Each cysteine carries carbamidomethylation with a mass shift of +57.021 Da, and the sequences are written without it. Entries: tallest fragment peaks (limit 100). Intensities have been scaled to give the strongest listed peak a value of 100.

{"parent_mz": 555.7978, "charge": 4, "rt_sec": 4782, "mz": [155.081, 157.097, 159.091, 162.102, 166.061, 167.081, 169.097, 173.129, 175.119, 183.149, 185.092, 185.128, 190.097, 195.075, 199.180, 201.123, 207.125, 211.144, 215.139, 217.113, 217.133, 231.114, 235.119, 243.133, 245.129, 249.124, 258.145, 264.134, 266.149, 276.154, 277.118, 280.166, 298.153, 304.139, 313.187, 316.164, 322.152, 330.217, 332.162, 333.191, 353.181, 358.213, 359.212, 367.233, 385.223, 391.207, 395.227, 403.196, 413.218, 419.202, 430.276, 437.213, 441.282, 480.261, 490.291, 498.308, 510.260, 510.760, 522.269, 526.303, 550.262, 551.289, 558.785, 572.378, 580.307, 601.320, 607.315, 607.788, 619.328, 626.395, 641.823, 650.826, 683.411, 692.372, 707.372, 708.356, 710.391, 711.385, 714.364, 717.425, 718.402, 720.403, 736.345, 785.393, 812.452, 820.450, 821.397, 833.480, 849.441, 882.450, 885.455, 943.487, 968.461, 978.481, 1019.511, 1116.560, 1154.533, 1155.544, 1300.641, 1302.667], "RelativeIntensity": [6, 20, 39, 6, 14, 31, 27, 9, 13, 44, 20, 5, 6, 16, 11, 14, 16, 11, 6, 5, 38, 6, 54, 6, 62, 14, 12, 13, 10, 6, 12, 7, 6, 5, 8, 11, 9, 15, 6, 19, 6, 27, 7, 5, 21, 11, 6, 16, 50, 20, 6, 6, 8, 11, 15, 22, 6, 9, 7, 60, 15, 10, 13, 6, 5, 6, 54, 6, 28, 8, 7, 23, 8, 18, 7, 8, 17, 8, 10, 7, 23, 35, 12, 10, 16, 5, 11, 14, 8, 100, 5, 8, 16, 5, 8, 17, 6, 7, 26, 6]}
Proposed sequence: PAPFIPSPIPSPHPAYAFWK (99%)
Modifications: none
Formula: C112H154N24O24
Precursor mass error: +2.4 ppm
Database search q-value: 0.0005
Explained peaks:
333.191  y2
480.261  y3
551.289  y4
276.154  y4²⁺
714.364  y5
785.393  y6
882.450  y7
1019.511  y8
510.260  y8²⁺
1116.560  y9
558.785  y9²⁺
1300.641  y11
650.826  y11²⁺
707.372  y12²⁺
169.097  b2
266.149  b3
413.218  b4
526.303  b5
710.391  b7
316.164  y2-NH3
641.823  y11-H2O²⁺
692.372  b7-H2O
385.223  a4
498.308  a5
304.139  SPH-H2O internal
322.152  SPH internal
332.162  PAY internal
358.213  PFI internal
395.227  IPSP internal
403.196  PAYA internal
419.202  PSPH internal
550.262  PAYAF internal
736.345  PAYAFW internal
159.091  W immonium

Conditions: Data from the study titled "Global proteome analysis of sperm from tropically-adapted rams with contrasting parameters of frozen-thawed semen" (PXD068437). Species of origin: Ovis aries. Label-free shotgun proteomics of sperm from tropically adapted hair rams classified as high or low semen freezability based on the loss of post-thaw motility. Each ram contributed two pooled sperm samples, from odd- and even-numbered collection days, each run in technical duplicate. The aim was to find proteins linked to sperm cryotolerance. The sample: strain: hair sheep. The peptides result from digestion with trypsin. Instrument of acquisition: Q Exactive Plus.